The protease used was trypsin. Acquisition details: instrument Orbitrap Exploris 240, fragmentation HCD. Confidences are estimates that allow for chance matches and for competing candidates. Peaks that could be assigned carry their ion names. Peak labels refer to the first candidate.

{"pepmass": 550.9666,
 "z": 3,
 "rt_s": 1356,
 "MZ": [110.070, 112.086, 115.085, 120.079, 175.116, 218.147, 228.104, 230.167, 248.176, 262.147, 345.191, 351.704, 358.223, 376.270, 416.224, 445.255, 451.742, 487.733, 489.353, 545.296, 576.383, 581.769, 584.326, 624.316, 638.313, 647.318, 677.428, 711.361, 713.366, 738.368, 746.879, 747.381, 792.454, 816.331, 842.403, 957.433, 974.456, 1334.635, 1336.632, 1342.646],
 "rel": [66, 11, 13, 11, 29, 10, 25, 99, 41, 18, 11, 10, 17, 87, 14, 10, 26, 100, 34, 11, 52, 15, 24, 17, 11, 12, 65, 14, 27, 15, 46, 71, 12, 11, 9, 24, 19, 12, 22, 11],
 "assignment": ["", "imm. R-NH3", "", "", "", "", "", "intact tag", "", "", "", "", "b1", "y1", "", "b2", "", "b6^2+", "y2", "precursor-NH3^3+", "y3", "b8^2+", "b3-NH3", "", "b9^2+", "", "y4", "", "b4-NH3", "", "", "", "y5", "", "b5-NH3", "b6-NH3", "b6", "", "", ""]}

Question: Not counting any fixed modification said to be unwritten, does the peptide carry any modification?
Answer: Yes, list a TMT 6/10/11-plex tag on the N-terminus and a TMT 6/10/11-plex tag on K10.

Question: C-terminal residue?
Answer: K = lysine.

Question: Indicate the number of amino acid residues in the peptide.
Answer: Length: 10 residues.

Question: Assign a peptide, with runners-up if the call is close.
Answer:
1) [TMT6plex]-QSREEDTSLK[TMT6plex] - 99%

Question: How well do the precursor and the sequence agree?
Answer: The m/z calculates to 550.9736, so the error is -12.7 ppm.

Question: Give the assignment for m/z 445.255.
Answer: mz=445.255; ion=b2; description=the first 2 residues (QS), charge 1+